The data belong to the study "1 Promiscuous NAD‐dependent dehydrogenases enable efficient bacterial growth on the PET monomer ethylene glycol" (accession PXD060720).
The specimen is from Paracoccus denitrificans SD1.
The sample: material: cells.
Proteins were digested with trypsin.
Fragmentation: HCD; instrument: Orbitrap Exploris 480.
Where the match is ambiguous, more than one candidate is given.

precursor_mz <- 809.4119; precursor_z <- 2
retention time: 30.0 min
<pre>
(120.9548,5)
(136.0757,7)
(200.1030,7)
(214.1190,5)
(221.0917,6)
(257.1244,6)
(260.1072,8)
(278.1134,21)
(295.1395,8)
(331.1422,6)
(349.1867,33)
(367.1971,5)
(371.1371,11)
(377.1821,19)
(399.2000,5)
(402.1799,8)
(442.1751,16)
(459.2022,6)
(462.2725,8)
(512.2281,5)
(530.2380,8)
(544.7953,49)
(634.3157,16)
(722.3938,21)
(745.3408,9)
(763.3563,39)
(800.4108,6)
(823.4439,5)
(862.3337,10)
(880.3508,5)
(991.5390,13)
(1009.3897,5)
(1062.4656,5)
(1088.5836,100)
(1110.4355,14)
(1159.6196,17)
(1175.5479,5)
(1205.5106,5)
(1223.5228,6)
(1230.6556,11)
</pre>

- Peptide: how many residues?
  17 amino acid residues.

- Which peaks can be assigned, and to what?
  y7	722.3938
y8 +T	823.4439
y10 +PA	991.5390
y11 +P	1088.5836
y11^2	544.7953
y12 +A	1159.6196
y13 +A	1230.6556
b2 +QA	200.1030
b3 +G	257.1244
b5 +MA	459.2022
b6 +A	530.2380
b4-17	371.1371
b5-17	442.1751
b6-18	512.2281
precursor-18^2	800.4108
internal-AGM	260.1072
internal-AGMA	331.1422
internal-PPAT	367.1971

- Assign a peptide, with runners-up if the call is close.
  QAGMAAPPATPPANPAR (confident)

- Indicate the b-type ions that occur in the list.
  b2, b3, b5 and b6.

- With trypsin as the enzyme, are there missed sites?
  Zero.